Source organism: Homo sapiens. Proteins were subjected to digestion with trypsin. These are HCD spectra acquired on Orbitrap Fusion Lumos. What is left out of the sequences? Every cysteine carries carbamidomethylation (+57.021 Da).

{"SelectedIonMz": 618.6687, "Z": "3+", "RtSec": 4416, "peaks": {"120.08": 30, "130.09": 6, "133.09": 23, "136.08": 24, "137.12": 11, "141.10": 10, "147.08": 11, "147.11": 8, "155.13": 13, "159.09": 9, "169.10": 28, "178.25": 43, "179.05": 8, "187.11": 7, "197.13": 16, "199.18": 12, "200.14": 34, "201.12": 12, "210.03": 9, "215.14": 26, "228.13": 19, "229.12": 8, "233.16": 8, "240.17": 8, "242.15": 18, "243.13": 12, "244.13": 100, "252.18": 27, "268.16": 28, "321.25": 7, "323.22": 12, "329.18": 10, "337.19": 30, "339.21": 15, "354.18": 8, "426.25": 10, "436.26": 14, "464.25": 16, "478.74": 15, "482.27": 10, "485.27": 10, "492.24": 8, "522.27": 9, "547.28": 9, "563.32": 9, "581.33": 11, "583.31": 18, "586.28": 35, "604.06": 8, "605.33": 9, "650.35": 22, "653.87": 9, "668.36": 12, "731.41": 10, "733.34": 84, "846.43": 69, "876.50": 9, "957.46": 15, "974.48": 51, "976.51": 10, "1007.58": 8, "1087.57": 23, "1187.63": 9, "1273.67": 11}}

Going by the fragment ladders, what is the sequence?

Precursor m/z = 618.6687, charge = 3+, neutral mass = 1852.984 Da.

y ions read from the C-terminal end; the starting point is water plus a proton (19.018):
y1 155.13: +136.11 = K(+8.01)
y2 252.18: +97.05 = P
y3 339.21: +87.03 = S
y4 426.25: +87.04 = S
y5 586.28: +160.03 = C(+57.02)
y6 733.34: +147.06 = F
y7 846.43: +113.09 = L/I
y8 974.48: +128.05 = Q
y9 1087.57: +113.09 = L/I
y11 1273.67: +186.10 = possibly S + V (order not shown)
Subtract the last y ion from the whole peptide (MH+): 580.32 = a gap, left open

b fragments, read from the N-terminus, starting with one proton (1.007):
b2 243.13: +242.12 = possibly E + L/I, or K + N (order not shown)
b? 482.27: +239.14 = a gap, left open
b? 581.33: +99.06 = V
b? 668.36: +87.03 = S

Joining the ladders at b 668.36 and y 1087.57: 99.07 = V

The steps fix {242.12}{239.14}VSVLQLFCSSPK(+8.01), where a mass stands for residues that they leave open. Any L could be I.

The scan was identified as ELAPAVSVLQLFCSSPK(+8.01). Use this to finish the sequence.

EL accounts for the 242.12 gap (calc. 242.127).
APA accounts for the 239.14 gap (calc. 239.127).
Whole peptide: calculated 1852.985 Da, measured 1852.984.

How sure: firm
Peak labels:
120.08: imm F
137.12: y1-H2O
141.10: internal-AP-CO
155.13: y1
169.10: internal-AP
187.11: internal-VS
215.14: a2
242.15: internal-LQ
243.13: b2
252.18: y2
268.16: internal-PAV
339.21: y3
426.25: y4
464.25: b5-H2O
478.74: y8-H2O++
482.27: b5
563.32: b6-H2O
581.33: b6
586.28: y5
650.35: b7-H2O
668.36: b7
733.34: y6
846.43: y7
957.46: y8-NH3
974.48: y8
1087.57: y9
1273.67: y11